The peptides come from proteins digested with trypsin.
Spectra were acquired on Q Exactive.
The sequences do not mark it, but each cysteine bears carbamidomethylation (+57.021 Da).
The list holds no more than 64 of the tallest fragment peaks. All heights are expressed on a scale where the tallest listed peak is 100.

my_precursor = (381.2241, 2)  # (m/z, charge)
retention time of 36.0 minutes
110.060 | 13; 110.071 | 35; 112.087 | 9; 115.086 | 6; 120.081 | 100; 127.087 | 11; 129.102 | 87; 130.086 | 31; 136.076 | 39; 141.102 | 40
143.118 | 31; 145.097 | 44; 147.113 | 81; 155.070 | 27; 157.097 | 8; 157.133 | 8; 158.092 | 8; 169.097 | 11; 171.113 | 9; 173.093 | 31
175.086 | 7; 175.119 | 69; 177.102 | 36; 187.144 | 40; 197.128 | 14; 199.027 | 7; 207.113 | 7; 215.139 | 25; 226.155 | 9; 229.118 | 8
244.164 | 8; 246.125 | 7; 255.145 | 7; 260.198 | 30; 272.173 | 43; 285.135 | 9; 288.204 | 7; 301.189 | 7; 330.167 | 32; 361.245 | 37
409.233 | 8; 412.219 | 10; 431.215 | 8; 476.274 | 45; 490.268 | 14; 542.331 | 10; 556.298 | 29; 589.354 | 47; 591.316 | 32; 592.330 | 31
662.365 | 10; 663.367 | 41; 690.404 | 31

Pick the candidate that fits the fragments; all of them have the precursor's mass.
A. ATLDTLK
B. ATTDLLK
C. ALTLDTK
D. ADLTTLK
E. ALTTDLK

Candidate A.

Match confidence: 0.99
Peak identities:
- y1, 147.113
- y2, 260.198
- y3, 361.245
- y4, 476.274
- y5, 589.354
- y6, 690.404
- b2, 173.093
- y1-H2O, 129.102
- y1-NH3, 130.086
- a2, 145.097
- TLD internal, 330.167
- TLDT internal, 431.215